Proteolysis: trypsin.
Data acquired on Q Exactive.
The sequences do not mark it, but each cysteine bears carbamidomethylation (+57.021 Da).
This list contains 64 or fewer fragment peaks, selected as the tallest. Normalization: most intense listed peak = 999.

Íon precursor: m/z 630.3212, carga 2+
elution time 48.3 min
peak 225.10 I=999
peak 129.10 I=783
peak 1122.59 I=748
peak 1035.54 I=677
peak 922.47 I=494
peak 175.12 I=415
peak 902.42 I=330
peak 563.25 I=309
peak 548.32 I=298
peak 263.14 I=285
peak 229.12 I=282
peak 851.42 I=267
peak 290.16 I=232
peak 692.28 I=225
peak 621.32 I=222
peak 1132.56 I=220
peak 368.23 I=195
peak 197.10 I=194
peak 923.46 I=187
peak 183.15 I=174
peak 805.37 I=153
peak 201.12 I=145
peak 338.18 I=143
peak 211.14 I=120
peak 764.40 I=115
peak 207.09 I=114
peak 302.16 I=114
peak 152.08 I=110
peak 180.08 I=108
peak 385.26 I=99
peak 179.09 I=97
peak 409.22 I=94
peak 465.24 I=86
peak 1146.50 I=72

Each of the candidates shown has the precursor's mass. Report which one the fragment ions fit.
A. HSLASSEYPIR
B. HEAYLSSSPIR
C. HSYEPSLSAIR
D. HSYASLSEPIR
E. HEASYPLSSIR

A
Matches (b and y ions) = 11 for A, 3 for B, 4 for C, 5 for D and 2 for E.

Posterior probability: 0.99
Peaks accounted for:
| m/z | ion |
|---|---|
| 225.10 | b2 |
| 1122.59 | y10 |
| 1035.54 | y9 |
| 922.47 | y8 |
| 175.12 | y1 |
| 548.32 | y4 |
| 851.42 | y7 |
| 621.32 | p-H2O²⁺ |
| 368.23 | y3-NH3 |
| 197.10 | a2 |
| 183.15 | int PI-CO |
| 201.12 | int SL |
| 338.18 | b3 |
| 211.14 | int PI |
| 764.40 | y6 |
| 207.09 | b2-H2O |
| 385.26 | y3 |
| 409.22 | b4 |
Another precursor seems to contribute: IDEPLEGSEDR (2+), giving b2 229.12, y5 563.25, y6 692.28, y7 805.37, y8 902.42